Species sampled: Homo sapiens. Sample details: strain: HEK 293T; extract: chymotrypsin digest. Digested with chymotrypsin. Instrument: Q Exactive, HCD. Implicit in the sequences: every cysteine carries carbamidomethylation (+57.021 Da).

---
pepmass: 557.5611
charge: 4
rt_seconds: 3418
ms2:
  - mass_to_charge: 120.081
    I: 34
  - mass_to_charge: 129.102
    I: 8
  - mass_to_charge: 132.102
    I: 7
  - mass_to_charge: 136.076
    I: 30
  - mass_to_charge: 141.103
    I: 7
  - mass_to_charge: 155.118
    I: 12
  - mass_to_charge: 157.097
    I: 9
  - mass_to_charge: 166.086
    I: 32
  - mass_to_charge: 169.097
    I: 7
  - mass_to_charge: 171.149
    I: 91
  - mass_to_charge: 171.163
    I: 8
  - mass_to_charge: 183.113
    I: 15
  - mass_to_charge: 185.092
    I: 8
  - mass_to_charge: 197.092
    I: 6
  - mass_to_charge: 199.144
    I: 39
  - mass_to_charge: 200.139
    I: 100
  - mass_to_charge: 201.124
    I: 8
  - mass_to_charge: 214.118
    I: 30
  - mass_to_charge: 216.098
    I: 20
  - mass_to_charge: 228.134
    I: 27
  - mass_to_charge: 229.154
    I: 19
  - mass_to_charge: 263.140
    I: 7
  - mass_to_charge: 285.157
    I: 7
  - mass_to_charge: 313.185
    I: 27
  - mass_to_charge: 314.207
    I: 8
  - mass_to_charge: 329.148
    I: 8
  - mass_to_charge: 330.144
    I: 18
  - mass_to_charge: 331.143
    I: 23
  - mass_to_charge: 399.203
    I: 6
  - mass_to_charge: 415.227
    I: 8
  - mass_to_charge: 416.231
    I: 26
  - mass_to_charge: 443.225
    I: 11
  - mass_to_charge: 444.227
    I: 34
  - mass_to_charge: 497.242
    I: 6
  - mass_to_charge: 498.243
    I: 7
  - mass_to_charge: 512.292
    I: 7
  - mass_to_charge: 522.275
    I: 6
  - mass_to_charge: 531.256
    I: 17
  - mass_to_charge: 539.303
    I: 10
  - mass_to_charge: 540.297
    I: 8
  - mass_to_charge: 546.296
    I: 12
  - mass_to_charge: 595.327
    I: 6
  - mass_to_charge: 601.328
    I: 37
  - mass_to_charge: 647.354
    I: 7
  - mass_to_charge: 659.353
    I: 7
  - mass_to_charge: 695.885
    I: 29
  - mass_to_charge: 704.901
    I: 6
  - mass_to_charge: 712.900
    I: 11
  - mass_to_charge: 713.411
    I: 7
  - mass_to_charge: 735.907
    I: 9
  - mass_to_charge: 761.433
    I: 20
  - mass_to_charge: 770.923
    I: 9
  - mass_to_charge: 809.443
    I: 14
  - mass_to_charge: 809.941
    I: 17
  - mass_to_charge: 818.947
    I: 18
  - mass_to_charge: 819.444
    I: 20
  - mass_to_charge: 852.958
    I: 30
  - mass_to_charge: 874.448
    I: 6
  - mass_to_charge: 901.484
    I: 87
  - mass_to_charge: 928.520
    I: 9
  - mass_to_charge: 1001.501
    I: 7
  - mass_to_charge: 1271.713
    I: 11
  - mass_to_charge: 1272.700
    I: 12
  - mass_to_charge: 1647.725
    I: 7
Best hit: VVNIPSFIVRLDSQKHIDF
Reliability: 0.99
Calculated mass: 2226.2161 Da; Error: -0.4 ppm; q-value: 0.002; From protein: Small ribosomal subunit protein uS4 (RPS9, P46781); Precursor neutral mass: 2226.215 Da; Cleavage: one end was not made by the enzyme
What each peak is: 120.081 = immonium F; 166.086 = y(1); 171.149 = a(2); 199.144 = b(2); 263.140 = y(6)+++; 313.185 = b(3); 531.256 = y(4); 601.328 = y(15)+++; 659.353 = y(5); 735.907 = y(12)++; 809.443 = y(13)++; 809.941 = y(13)++ M+1; 852.958 = y(14)++; 874.448 = y(7); 901.484 = y(15)++